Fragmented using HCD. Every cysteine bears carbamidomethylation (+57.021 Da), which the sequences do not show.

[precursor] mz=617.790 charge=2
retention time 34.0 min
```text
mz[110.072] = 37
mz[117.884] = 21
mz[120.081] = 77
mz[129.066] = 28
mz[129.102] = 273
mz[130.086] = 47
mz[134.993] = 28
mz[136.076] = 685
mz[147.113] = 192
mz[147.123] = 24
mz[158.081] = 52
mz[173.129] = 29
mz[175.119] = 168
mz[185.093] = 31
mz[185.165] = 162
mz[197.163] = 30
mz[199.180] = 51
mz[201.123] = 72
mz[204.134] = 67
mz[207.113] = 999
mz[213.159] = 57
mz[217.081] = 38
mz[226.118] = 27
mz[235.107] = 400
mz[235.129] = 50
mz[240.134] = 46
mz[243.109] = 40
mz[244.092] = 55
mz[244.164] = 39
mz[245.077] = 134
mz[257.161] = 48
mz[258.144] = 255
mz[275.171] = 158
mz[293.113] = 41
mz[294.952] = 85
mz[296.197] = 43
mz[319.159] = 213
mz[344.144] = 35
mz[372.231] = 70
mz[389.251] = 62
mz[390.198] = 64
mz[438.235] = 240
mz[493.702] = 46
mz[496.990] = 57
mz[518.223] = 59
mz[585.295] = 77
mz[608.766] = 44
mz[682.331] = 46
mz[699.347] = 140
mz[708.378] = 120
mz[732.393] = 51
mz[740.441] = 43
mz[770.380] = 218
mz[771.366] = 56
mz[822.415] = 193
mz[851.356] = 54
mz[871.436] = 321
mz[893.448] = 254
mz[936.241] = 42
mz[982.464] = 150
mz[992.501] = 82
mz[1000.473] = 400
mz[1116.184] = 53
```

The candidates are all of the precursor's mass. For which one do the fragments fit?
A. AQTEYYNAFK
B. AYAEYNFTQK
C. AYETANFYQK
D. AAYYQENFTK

C
Counting the matched b and y ions gives 1 for A, 4 for B, 9 for C and 1 for D.

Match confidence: 99%
Fragment annotation: 120.081 is F immonium, 129.102 is y1-H2O, 130.086 is y1-NH3, 136.076 is Y immonium, 147.113 is y1, 207.113 is a2, 235.107 is b2, 257.161 is y2-H2O, 258.144 is y2-NH3, 275.171 is y2, 293.113 is internal YE, 438.235 is y3, 518.223 is b5-H2O, 585.295 is y4, 699.347 is y5, 770.380 is y6, 871.436 is y7, 982.464 is y8-H2O, 1000.473 is y8